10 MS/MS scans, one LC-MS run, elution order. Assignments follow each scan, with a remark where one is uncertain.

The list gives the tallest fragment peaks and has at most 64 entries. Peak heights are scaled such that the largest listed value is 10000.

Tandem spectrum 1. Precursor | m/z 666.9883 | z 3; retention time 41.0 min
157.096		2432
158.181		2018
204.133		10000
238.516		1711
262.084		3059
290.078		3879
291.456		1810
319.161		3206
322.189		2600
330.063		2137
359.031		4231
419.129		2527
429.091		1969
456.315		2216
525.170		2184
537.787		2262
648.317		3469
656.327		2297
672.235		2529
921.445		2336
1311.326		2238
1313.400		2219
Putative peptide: GVC(+57.02)EEISGVYQKTDIDGK isolated at M+1 [0.60]
Peak labels:
157.096		2432 b2
158.181		2018 ?
204.133		10000 y2
238.516		1711 ?
262.084		3059 ?
290.078		3879 ?
291.456		1810 ?
319.161		3206 y3
322.189		2600 ?
330.063		2137 ?
359.031		4231 ?
419.129		2527 ?
429.091		1969 ?
456.315		2216 ?
525.170		2184 ?
537.787		2262 ?
648.317		3469 y6
656.327		2297 ?
672.235		2529 ?
921.445		2336 ?
1311.326		2238 ?
1313.400		2219 ?

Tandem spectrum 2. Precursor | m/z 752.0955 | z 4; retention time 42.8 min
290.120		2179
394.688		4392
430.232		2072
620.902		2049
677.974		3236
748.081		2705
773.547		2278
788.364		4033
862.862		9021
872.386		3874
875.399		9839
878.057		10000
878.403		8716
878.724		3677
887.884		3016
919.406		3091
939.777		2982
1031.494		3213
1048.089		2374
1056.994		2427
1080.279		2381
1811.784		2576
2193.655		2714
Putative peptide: TSGKPIAATMC(+57.02)IGPEGDLHGVSPGEC(+57.02)AVR + a calcium ion in place of two protons (+37.947 Da) (site open) [0.40]
Peak labels:
290.120		2179 ?
394.688		4392 y7++
430.232		2072 ?
620.902		2049 ?
677.974		3236 b20+++
748.081		2705 ?
773.547		2278 ?
788.364		4033 y7
862.862		9021 b17++
872.386		3874 ?
875.399		9839 y8
878.057		10000 y25+++
878.403		8716 ?
878.724		3677 ?
887.884		3016 y17++
919.406		3091 b18++
939.777		2982 y27+++
1031.494		3213 y10
1048.089		2374 ?
1056.994		2427 b21-H2O++
1080.279		2381 ?
1811.784		2576 ?
2193.655		2714 ?

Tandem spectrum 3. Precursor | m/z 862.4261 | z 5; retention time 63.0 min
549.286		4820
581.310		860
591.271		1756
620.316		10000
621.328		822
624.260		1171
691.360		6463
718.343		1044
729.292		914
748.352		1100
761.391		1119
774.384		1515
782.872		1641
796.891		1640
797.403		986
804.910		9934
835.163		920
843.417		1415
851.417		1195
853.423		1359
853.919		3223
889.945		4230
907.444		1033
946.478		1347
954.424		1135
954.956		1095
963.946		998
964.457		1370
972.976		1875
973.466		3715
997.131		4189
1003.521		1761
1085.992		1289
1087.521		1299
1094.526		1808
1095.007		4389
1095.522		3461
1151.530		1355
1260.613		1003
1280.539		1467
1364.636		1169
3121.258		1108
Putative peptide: QDPKPLPYLC(+57.02)HSQ(+0.98)PYTFDINLSVALKGEGMSQAATIC(+57.02)R isolated at M+1 [0.40] / Q(+0.98)DPKPLPYLC(+57.02)HSQPYTFDINLSVALKGEGMSQAATIC(+57.02)R isolated at M+1 [0.40] / QDPKPLPYLC(+57.02)HSQPYTFDINLSVALKGEGMSQAATIC(+57.02)R isolated at M+2 [0.10]
Peak labels for the leading candidate:
549.286		4820 y4
581.310		860 ?
591.271		1756 ?
620.316		10000 y5
621.328		822 ?
624.260		1171 ?
691.360		6463 y6
718.343		1044 ?
729.292		914 ?
748.352		1100 ?
761.391		1119 y14++
774.384		1515 b13-H2O++
782.872		1641 ?
796.891		1640 y15++
797.403		986 ?
804.910		9934 ?
835.163		920 ?
843.417		1415 ?
851.417		1195 ?
853.423		1359 ?
853.919		3223 ?
889.945		4230 y17++
907.444		1033 ?
946.478		1347 y18++
954.424		1135 ?
954.956		1095 b16-H2O++
963.946		998 b16++
964.457		1370 ?
972.976		1875 ?
973.466		3715 ?
997.131		4189 ?
1003.521		1761 y19++
1085.992		1289 b18-H2O++
1087.521		1299 ?
1094.526		1808 y10
1095.007		4389 b18++
1095.522		3461 y10 iso1
1151.530		1355 b19++
1260.613		1003 ?
1280.539		1467 ?
1364.636		1169 ?
3121.258		1108 ?

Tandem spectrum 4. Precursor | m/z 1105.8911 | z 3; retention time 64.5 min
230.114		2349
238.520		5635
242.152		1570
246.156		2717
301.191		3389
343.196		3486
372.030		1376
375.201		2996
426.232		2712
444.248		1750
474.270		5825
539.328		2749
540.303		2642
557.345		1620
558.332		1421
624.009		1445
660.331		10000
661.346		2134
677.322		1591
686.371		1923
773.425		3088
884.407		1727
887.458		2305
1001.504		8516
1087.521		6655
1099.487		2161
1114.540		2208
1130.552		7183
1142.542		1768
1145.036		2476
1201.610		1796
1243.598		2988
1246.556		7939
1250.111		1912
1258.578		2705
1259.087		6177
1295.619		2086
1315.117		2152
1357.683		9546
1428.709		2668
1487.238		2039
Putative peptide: TLQTLEIDLDSMKN(+0.98)QNINLENNLGEVEAR [0.45] / TLQTLEIDLDSMKNQN(+0.98)INLENNLGEVEAR [0.30] / TLQTLEIDLDSMKNQ(+0.98)NINLENNLGEVEAR [0.10]
Peak labels for the leading candidate:
230.114		2349 QT internal
238.520		5635 ?
242.152		1570 LQ internal
246.156		2717 y2
301.191		3389 ?
343.196		3486 b3
372.030		1376 ?
375.201		2996 y3
426.232		2712 b4-H2O
444.248		1750 b4
474.270		5825 y4
539.328		2749 b5-H2O
540.303		2642 b5-NH3
557.345		1620 ?
558.332		1421 ?
624.009		1445 ?
660.331		10000 y6
661.346		2134 ?
677.322		1591 ?
686.371		1923 b6
773.425		3088 y7
884.407		1727 ?
887.458		2305 y8
1001.504		8516 y9
1087.521		6655 y19++
1099.487		2161 ?
1114.540		2208 ?
1130.552		7183 y10
1142.542		1768 ?
1145.036		2476 y20++
1201.610		1796 ?
1243.598		2988 ?
1246.556		7939 ?
1250.111		1912 y22-H2O++
1258.578		2705 ?
1259.087		6177 y22++
1295.619		2086 ?
1315.117		2152 ?
1357.683		9546 y12
1428.709		2668 ?
1487.238		2039 y26++

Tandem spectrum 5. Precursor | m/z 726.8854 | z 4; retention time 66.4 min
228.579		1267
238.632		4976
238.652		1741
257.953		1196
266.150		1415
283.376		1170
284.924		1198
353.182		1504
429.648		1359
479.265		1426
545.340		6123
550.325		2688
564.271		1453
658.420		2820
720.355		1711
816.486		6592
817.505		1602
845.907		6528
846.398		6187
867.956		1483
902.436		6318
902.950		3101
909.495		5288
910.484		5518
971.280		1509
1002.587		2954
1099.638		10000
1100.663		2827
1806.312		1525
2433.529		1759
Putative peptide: RPC(+57.02)FEHLKADTTYALPSVSALVSALR isolated at M+2 [0.60]
Peak labels:
228.579		1267 ?
238.632		4976 ?
238.652		1741 ?
257.953		1196 ?
266.150		1415 ?
283.376		1170 ?
284.924		1198 ?
353.182		1504 ?
429.648		1359 ?
479.265		1426 ?
545.340		6123 y5
550.325		2688 y11++
564.271		1453 b14+++
658.420		2820 y6
720.355		1711 ?
816.486		6592 y8
817.505		1602 ?
845.907		6528 b14++
846.398		6187 ?
867.956		1483 ?
902.436		6318 b15++
902.950		3101 ?
909.495		5288 y18-NH3++
910.484		5518 ?
971.280		1509 ?
1002.587		2954 y10
1099.638		10000 y11
1100.663		2827 ?
1806.312		1525 ?
2433.529		1759 ?

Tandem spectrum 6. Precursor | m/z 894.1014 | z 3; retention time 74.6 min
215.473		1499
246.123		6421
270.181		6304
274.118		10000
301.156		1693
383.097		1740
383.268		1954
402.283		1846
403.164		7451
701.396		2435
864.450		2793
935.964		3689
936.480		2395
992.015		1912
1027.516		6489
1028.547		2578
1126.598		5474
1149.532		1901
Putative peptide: SWEMYLGLSWSNVVYYSPDKVR isolated at M+1 [0.80] / SWEMYLGLSWSN(+0.98)VVYYSPDKVR [0.10]
Peak labels for the leading candidate:
215.473		1499 ?
246.123		6421 a2
270.181		6304 ?
274.118		10000 b2
301.156		1693 ?
383.097		1740 ?
383.268		1954 ?
402.283		1846 y3
403.164		7451 b3
701.396		2435 y6
864.450		2793 y7
935.964		3689 ?
936.480		2395 ?
992.015		1912 y17++
1027.516		6489 y8
1028.547		2578 ?
1126.598		5474 y9
1149.532		1901 ?

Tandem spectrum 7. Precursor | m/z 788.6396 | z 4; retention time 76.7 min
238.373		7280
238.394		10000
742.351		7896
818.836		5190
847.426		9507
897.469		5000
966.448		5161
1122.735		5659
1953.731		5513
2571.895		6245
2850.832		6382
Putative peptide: WFHC(+57.02)KDLGTQLAPIIQEFFHSEQYR isolated at M+1 [0.60]
Peak labels:
238.373		7280 ?
238.394		10000 ?
742.351		7896 y11++
818.836		5190 ?
847.426		9507 y13++
897.469		5000 ?
966.448		5161 y7
1122.735		5659 ?
1953.731		5513 ?
2571.895		6245 ?
2850.832		6382 ?

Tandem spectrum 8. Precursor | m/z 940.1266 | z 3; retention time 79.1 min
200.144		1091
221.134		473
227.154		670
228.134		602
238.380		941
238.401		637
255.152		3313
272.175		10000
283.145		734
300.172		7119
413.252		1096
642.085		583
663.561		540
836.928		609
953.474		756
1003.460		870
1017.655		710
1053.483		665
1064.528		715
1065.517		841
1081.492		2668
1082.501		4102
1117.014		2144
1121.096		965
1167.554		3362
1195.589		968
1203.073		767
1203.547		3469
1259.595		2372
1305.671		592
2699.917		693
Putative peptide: WLLATAGVEFEEEFLETREQYEK isolated at M+1 [0.90]
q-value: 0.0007
Peak labels:
200.144		1091 ?
221.134		473 ?
227.154		670 ?
228.134		602 AGV internal
238.380		941 ?
238.401		637 ?
255.152		3313 ?
272.175		10000 a2
283.145		734 ?
300.172		7119 b2
413.252		1096 b3
642.085		583 ?
663.561		540 ?
836.928		609 ?
953.474		756 y7
1003.460		870 y15++
1017.655		710 ?
1053.483		665 ?
1064.528		715 ?
1065.517		841 ?
1081.492		2668 y17++
1082.501		4102 y8
1117.014		2144 y18++
1121.096		965 ?
1167.554		3362 y19++
1195.589		968 y9
1203.073		767 y20++
1203.547		3469 ?
1259.595		2372 y21++
1305.671		592 ?
2699.917		693 ?

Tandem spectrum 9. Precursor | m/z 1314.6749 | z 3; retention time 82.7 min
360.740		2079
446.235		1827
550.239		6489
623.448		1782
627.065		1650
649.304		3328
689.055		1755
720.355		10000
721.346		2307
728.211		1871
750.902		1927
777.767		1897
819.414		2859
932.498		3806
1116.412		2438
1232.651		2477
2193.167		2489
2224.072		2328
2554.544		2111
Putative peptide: KPYGSTSPISTIQAQANFNAQQFAGTWLLVAVGSAC(+57.02)R isolated at M+2 [0.50]
Peak labels:
360.740		2079 ?
446.235		1827 b4
550.239		6489 y5
623.448		1782 ?
627.065		1650 ?
649.304		3328 y6
689.055		1755 ?
720.355		10000 y7
721.346		2307 b7
728.211		1871 ?
750.902		1927 ?
777.767		1897 ?
819.414		2859 y8
932.498		3806 y9
1116.412		2438 ?
1232.651		2477 b12
2193.167		2489 ?
2224.072		2328 ?
2554.544		2111 ?

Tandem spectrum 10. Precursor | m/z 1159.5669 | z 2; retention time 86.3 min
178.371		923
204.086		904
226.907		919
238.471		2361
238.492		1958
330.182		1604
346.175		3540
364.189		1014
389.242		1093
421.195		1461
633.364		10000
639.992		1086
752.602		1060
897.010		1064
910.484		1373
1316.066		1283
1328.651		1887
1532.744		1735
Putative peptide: YSLFC(+57.02)LGFGFDVNYPFLEK isolated at M+2 [0.90]
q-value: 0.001
Peak labels:
178.371		923 ?
204.086		904 ?
226.907		919 ?
238.471		2361 ?
238.492		1958 ?
330.182		1604 ?
346.175		3540 b3-H2O
364.189		1014 b3
389.242		1093 y3
421.195		1461 LFC(+57.02) internal
633.364		10000 y5
639.992		1086 ?
752.602		1060 ?
897.010		1064 ?
910.484		1373 y7
1316.066		1283 ?
1328.651		1887 y11
1532.744		1735 y13

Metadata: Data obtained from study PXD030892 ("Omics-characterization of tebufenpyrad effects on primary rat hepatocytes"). Sample source (organism): Rattus norvegicus. The sample: treatment: vehicle (DMSO); dose: 0 µM (1% DMSO); time: 24 h. The proteins had been digested by trypsin. MS used: Q Exactive.